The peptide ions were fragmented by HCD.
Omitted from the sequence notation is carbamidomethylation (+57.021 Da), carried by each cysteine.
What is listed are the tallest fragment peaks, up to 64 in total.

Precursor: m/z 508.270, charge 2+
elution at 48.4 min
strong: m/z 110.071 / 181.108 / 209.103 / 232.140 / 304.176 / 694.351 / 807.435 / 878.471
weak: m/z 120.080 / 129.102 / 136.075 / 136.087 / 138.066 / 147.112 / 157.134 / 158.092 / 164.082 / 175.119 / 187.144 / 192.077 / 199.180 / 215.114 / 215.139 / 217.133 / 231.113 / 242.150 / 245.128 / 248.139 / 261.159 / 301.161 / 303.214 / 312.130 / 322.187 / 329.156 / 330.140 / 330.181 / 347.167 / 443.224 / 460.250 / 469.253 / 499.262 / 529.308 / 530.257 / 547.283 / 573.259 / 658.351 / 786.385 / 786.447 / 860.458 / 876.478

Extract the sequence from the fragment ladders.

Since the precursor at m/z 508.270 has charge 2+, its neutral mass is 1014.525 Da.

From a start of water plus a proton (19.018), the y ions read from the C-terminal end:
y1 175.119: +156.101 = R
y2 232.140: +57.021 = G
y3 347.167: +115.027 = tentatively D
y4 460.250: +113.083 = L/I
y5 547.283: +87.033 = S
y6 694.351: +147.068 = F
y7 807.435: +113.084 = L/I
y8 878.471: +71.036 = A
From the last y ion to the whole peptide (MH+): 137.06 = H

b series, N-terminal residue first, counted from a proton (1.007):
b2 209.103: +208.096 = a gap that may be A + H (this step gives no order)
b3 322.187: +113.084 = L/I
b4 469.253: +147.066 = F

The steps fix HALFSL<115.027>GR, where a mass stands for residues that they leave open. Any L could be I.

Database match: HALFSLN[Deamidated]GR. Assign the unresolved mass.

N[Deamidated] weighs 115.027, for the gap of 115.027.
Its calculated mass is 1014.525 Da, and the precursor gives 1014.525.

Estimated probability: 0.99
Interpreted peaks:
- 232.14: y2
- 209.10: b2
- 110.07: imm H
- 807.44: y7
- 181.11: a2
- 878.47: y8
- 304.18: b3-H2O
- 694.35: y6
- 347.17: y3
- 175.12: y1
- 547.28: y5
- 322.19: b3
- 330.14: y3-NH3
- 120.08: imm F
- 158.09: y1-NH3
- 499.26: parent-H2O++
- 329.16: y3-H2O
- 460.25: y4
- 443.22: y4-NH3
- 215.11: y2-NH3
- 469.25: b4
- 860.46: y8-H2O
- 261.16: internal LF
- 530.26: y5-NH3